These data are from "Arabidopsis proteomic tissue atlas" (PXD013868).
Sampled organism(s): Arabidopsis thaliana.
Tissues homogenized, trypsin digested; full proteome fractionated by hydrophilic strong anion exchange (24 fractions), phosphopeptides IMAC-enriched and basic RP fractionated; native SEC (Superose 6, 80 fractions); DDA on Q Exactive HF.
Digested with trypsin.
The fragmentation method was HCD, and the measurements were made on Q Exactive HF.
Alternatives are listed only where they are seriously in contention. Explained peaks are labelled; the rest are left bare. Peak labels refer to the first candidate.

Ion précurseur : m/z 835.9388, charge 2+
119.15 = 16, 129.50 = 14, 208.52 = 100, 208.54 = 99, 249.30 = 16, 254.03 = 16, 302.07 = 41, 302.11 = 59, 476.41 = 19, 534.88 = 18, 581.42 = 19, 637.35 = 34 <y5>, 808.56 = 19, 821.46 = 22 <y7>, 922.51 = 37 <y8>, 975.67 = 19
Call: FISC[+57.0215]LQTALPFFAR
Estimated confidence: 60%
Precursor neutral mass: 1669.863 Da